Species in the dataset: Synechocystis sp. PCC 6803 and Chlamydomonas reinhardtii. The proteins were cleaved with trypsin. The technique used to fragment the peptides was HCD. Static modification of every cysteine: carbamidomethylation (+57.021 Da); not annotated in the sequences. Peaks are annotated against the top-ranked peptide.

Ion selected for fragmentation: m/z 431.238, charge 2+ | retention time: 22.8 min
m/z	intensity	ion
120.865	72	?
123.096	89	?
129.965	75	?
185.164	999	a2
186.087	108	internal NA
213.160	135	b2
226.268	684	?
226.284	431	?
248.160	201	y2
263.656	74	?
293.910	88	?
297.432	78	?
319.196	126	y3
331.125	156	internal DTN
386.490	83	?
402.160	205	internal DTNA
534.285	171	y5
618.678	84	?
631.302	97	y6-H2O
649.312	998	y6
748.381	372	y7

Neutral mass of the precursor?
That works out to 860.461 Da: (m/z − 1.00728) × 2.

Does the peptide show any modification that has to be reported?
Negative.

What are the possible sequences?
LVDTNATK
Certainty: high, 99%

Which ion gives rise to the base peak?
Peak m/z 185.164 -> a2: the first 2 residues (LV), charge 1+, minus CO.

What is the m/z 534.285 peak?
Ion y5 is the peak at m/z 534.285: the last 5 residues (TNATK), charge 1+.